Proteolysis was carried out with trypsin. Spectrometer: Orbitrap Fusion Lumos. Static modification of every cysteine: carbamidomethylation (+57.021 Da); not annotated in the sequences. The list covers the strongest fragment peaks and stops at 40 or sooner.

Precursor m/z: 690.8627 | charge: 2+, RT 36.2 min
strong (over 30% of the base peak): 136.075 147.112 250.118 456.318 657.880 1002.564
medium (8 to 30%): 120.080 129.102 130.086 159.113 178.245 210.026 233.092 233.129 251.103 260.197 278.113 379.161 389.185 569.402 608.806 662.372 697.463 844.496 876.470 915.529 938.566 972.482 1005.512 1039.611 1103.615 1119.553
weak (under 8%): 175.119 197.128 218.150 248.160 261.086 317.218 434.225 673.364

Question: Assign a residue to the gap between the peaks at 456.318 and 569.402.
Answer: Peak-to-peak difference 113.084; matches leucine or isoleucine (L/I), residue mass 113.084.

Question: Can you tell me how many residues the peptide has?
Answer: Length: 12 residues.

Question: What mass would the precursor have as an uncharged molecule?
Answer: By the relation M = (m/z − 1.00728) × 2, M is 1379.711 Da.

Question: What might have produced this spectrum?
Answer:
1. NYTSAM(+15.99)QIPVLK [confident, 99%]

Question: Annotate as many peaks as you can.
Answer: 129.102 y1-H2O, 130.086 y1-NH3, 136.075 imm(Y), 147.112 y1, 197.128 internal PV, 250.118 a2, 260.197 y2, 261.086 b2-NH3, 278.113 b2, 379.161 b3, 389.185 internal M(+15.99)QI, 456.318 y4, 569.402 y5, 697.463 y6, 844.496 y7, 915.529 y8, 938.566 y9-CH4SO, 1002.564 y9, 1039.611 y10-CH4SO, 1103.615 y10

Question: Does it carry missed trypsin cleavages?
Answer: No, none.